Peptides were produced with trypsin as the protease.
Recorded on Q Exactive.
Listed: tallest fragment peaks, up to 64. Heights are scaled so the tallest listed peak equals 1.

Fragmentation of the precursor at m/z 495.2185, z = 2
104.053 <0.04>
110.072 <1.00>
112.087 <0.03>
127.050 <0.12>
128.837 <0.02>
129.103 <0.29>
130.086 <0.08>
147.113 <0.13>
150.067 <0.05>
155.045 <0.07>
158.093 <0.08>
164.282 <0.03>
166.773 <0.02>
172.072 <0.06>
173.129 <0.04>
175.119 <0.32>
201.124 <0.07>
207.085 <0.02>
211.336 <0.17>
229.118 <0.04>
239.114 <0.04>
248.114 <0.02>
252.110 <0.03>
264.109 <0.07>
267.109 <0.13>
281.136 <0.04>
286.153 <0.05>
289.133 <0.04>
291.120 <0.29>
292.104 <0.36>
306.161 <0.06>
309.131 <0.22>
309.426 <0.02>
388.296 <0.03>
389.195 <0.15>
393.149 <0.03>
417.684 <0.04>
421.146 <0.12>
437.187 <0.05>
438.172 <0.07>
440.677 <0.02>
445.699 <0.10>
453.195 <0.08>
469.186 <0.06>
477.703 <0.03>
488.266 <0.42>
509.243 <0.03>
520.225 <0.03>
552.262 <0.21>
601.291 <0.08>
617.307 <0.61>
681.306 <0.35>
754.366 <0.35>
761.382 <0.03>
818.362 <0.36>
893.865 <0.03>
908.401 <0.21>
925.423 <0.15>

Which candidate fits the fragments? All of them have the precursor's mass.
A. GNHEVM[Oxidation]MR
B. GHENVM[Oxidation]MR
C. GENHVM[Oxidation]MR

A fits best.

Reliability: very high
Marked peaks:
104.053: Imm-M
110.072: Imm-H
112.087: Imm-R-NH3
155.045: b2-NH3
158.093: y1-NH3
172.072: b2
175.119: y1
201.124: internal EV-CO
229.118: internal EV
239.114: internal HE-CO
252.110: internal NH
267.109: internal HE
281.136: a3
289.133: y2-NH3
291.120: b3-H2O
292.104: b3-NH3
306.161: y2
309.131: b3
389.195: y3-CH4SO
421.146: b4-NH3
438.172: b4
453.195: y3
488.266: y4-CH4SO
552.262: y4
617.307: y5-CH4SO
681.306: y5
754.366: y6-CH4SO
818.362: y6